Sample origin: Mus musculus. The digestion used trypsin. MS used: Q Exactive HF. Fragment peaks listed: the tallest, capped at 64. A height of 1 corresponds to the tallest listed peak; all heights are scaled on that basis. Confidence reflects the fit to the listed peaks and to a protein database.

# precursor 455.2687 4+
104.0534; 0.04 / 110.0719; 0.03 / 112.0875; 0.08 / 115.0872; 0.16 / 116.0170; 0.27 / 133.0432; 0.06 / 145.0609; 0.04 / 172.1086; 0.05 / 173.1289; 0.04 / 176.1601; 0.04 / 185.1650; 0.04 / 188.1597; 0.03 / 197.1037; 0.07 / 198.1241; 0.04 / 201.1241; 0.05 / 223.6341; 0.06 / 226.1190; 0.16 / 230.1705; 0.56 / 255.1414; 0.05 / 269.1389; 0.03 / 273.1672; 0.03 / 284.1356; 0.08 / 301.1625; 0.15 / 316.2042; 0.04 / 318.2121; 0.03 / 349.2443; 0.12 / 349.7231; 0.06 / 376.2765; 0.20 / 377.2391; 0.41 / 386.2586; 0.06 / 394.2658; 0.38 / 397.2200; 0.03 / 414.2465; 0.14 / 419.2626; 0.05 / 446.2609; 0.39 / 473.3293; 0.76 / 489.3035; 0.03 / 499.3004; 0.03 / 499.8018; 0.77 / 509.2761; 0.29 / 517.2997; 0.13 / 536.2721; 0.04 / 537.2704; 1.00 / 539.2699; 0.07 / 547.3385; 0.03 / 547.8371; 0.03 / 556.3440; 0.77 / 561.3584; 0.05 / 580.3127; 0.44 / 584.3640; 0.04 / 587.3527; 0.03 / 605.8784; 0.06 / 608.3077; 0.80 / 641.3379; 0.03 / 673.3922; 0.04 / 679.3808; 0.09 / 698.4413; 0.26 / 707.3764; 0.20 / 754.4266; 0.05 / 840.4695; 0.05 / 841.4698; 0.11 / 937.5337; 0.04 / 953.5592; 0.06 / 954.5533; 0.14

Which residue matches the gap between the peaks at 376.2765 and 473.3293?
The separation is 97.0528, consistent with proline (P) at residue mass 97.0528.

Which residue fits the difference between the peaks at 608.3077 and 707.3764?
Taking the difference yields 99.0687, in agreement with valine (V), residue mass 99.0684.

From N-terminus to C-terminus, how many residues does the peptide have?
Number of residues: 12.

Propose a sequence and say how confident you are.
[TMT6plex]-FC[Carbamidomethyl]AVISGRPQPK[TMT6plex]
How sure: confident, 99%

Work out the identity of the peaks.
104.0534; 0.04 unknown / 110.0719; 0.03 unknown / 112.0875; 0.08 immonium R-NH3 / 115.0872; 0.16 unknown / 116.0170; 0.27 unknown / 133.0432; 0.06 immonium C(cam) / 145.0609; 0.04 SG internal / 172.1086; 0.05 unknown / 173.1289; 0.04 IS-CO internal / 176.1601; 0.04 unknown / 185.1650; 0.04 unknown / 188.1597; 0.03 unknown / 197.1037; 0.07 unknown / 198.1241; 0.04 PQ-CO internal / 201.1241; 0.05 IS internal / 223.6341; 0.06 unknown / 226.1190; 0.16 PQ internal / 230.1705; 0.56 whole tag / 255.1414; 0.05 unknown / 269.1389; 0.03 unknown / 273.1672; 0.03 unknown / 284.1356; 0.08 unknown / 301.1625; 0.15 SGR internal / 316.2042; 0.04 unknown / 318.2121; 0.03 unknown / 349.2443; 0.12 a_1 / 349.7231; 0.06 y_4++ / 376.2765; 0.20 y_1 / 377.2391; 0.41 b_1 / 386.2586; 0.06 unknown / 394.2658; 0.38 unknown / 397.2200; 0.03 unknown / 414.2465; 0.14 ISGR internal / 419.2626; 0.05 y_5-NH3++ / 446.2609; 0.39 unknown / 473.3293; 0.76 y_2 / 489.3035; 0.03 unknown / 499.3004; 0.03 unknown / 499.8018; 0.77 y_7++ / 509.2761; 0.29 a_2 / 517.2997; 0.13 unknown / 536.2721; 0.04 unknown / 537.2704; 1.00 b_2 / 539.2699; 0.07 unknown / 547.3385; 0.03 y_8-H2O++ / 547.8371; 0.03 y_8-H2O++ isotope / 556.3440; 0.77 y_8++ / 561.3584; 0.05 unknown / 580.3127; 0.44 a_3 / 584.3640; 0.04 y_3-NH3 / 587.3527; 0.03 unknown / 605.8784; 0.06 y_9++ / 608.3077; 0.80 b_3 / 641.3379; 0.03 unknown / 673.3922; 0.04 unknown / 679.3808; 0.09 a_4 / 698.4413; 0.26 y_4 / 707.3764; 0.20 b_4 / 754.4266; 0.05 unknown / 840.4695; 0.05 unknown / 841.4698; 0.11 unknown / 937.5337; 0.04 unknown / 953.5592; 0.06 unknown / 954.5533; 0.14 unknown

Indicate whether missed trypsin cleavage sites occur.
Count: 0.

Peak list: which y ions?
y1, y2, y4, y7, y8 and y9.